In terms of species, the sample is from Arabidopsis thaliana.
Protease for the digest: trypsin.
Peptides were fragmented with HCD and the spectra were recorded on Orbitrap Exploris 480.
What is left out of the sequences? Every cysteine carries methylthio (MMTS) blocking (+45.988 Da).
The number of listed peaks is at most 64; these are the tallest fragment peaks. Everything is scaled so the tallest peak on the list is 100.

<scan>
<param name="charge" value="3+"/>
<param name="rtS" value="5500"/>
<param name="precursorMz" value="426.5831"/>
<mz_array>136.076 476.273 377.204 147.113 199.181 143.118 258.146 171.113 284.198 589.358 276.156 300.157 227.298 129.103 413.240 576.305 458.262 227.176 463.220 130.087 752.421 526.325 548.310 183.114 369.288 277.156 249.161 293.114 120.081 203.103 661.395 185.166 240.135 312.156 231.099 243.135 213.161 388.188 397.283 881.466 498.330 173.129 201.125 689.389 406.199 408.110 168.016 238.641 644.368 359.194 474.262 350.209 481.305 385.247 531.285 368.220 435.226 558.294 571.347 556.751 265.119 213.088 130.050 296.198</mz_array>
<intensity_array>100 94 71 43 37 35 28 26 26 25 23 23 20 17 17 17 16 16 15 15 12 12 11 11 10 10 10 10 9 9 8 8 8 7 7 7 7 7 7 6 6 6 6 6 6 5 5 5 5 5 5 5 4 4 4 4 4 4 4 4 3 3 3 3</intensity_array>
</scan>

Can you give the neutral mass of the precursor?
The m/z less the proton mass (1.00728), all multiplied by 3, is 1276.727 Da.

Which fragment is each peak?
147.113 = y1 +K; 276.156 = y2 +E; 377.204 = y3 +T; 476.273 = y4 +V; 238.641 = y4++; 589.358 = y5 +I; 752.421 = y6 +Y; 881.466 = y7 +E; 227.176 = b2 +LI; 284.198 = b3 +G; 397.283 = b4 +L; 526.325 = b5 +E; 689.389 = b6 +Y; 129.103 = y1-H2O; 130.087 = y1-NH3; 258.146 = y2-H2O; 359.194 = y3-H2O; 458.262 = y4-H2O; 571.347 = y5-H2O; 199.181 = a2; 369.288 = a4; 498.330 = a5; 661.395 = a6; 143.118 = int IG-CO; 171.113 = int IG; 173.129 = int VT-CO; 183.114 = int VT-H2O; 185.166 = int IV-CO; 201.125 = int VT; 203.103 = int TE-CO; 213.088 = int TE-H2O; 213.161 = int IV; 231.099 = int TE; 243.135 = int LE; 249.161 = int YI-CO; 265.119 = int EY-CO; 277.156 = int YI; 293.114 = int EY; 300.157 = int GLE; 388.188 = int LEY-H2O; 406.199 = int LEY; 413.240 = int IGLE; 463.220 = int GLEY; 136.076 = Y immonium

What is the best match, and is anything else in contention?
LIGLEYIVTEK (99%)

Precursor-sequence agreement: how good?
The error is -0.3 ppm, given a calculated m/z of 426.5832.

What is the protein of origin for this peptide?
Oil body-associated protein 1A (OBAP1A, Q9ZVY7), residues 89 to 99.